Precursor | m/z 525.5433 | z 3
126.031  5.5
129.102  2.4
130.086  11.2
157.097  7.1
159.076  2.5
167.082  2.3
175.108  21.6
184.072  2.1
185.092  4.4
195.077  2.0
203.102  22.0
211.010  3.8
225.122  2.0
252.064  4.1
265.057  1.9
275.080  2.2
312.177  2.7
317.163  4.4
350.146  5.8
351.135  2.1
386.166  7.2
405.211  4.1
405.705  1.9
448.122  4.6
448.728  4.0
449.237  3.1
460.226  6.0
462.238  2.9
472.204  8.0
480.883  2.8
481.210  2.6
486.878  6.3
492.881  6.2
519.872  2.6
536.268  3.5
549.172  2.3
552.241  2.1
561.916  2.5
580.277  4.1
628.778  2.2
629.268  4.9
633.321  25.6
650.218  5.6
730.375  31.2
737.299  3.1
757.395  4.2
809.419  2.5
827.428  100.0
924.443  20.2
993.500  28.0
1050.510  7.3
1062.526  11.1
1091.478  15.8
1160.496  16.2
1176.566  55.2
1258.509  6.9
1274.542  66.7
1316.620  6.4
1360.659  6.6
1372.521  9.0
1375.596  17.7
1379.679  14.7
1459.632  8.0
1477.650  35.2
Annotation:
312.18 → y2
449.24 → y3
225.12 → y3^2
536.27 → y4
633.32 → y5
317.16 → y5^2
730.38 → y6
827.43 → y7
1091.48 → y9
1372.52 → y11
203.10 → b2
809.42 → y7-H2O
405.21 → y7-H2O^2
405.71 → y7-NH3^2
448.73 → y8-H3PO4^2
993.50 → y9-H3PO4
1160.50 → y10-H3PO4
1274.54 → y11-H3PO4
1375.60 → y12-H3PO4
185.09 → b2-H2O
386.17 → b4-H3PO4
650.22 → b6-H3PO4
175.11 → a2
492.88 → precursor-H3PO4^3
519.87 → precursor-NH3^3
265.06 → internal-S[+79.9663]P
Likeliest peptide: TTNS[+79.9663]PS[+79.9663]PPPSHHR
Certainty: confident, 98%
Other possibilities: n/a
Theoretical neutral mass: 1573.6076 Da
Error: +0.3 ppm
Matched intensity: 59%
Backbone bonds with an ion: 8 of 12
Observed mass: 1573.608 Da
Order not fixed by the main ion series: N3-S4, P5-S6, H12-R13

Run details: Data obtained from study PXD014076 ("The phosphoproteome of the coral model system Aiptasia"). Sample: Exaiptasia diaphana. Experimental condition: material: whole anemones; extract: TiO2 phosphopeptide enrichment after high pH fractionation. The digesting enzyme was trypsin. These are deconvoluted peaks, so an ion of higher charge, the precursor included, can appear at its 1+ m/z.